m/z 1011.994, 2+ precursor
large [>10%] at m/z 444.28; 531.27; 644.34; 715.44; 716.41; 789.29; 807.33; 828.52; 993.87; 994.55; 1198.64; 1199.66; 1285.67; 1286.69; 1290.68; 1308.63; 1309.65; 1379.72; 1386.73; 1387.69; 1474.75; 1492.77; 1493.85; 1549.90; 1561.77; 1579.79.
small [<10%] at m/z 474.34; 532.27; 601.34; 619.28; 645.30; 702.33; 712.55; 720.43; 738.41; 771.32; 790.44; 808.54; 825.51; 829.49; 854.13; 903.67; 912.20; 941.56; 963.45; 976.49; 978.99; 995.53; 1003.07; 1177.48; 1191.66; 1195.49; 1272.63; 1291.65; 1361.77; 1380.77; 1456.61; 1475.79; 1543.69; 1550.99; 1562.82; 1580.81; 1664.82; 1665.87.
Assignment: TGSIDYTSPC(+57.02)LIALSPDGR 99%
Mods: carbamidomethylation on C10
Molecular formula: C86H139N23O31S
Monoisotopic mass: 2021.9728 Da
Matched intensity: 85%
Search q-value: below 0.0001
Observed mass: 2021.973 Da
Residues the ladder does not order: T1-I4, P9-C10, P16-R19
Marked peaks:
* 444.28 = y4
* 474.34 = b5
* 531.27 = y5
* 532.27 = y5 isotope
* 619.28 = b6-H2O
* 644.34 = y6
* 645.30 = y6 isotope
* 715.44 = y7
* 716.41 = y7 isotope
* 720.43 = b7-H2O
* 738.41 = b7
* 807.33 = b8-H2O
* 825.51 = b8
* 828.52 = y8
* 829.49 = y8 isotope
* 941.56 = y9
* 1003.07 = precursor-H2O++
* 1177.48 = b11-H2O
* 1195.49 = b11
* 1198.64 = y11
* 1199.66 = y11 isotope
* 1285.67 = y12
* 1286.69 = y12 isotope
* 1290.68 = b12-H2O
* 1291.65 = b12-H2O isotope
* 1308.63 = b12
* 1309.65 = b12 isotope
* 1361.77 = b13-H2O
* 1379.72 = b13
* 1380.77 = b13 isotope
* 1386.73 = y13
* 1387.69 = y13 isotope
* 1474.75 = b14-H2O
* 1475.79 = b14-H2O isotope
* 1492.77 = b14
* 1493.85 = b14 isotope
* 1549.90 = y14
* 1550.99 = y14 isotope
* 1561.77 = b15-H2O
* 1579.79 = b15
* 1580.81 = b15 isotope
* 1664.82 = y15
* 1665.87 = y15 isotope

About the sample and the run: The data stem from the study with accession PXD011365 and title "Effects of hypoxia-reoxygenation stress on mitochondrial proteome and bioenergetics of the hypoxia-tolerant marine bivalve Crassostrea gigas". Organism: Magallana gigas. Sample conditions: material: gill mitochondria; extract: phosphoprotein-enriched mitochondrial proteins. Digestion: trypsin. Acquired with CID fragmentation. Fragment m/z values are accurate only to about 0.5.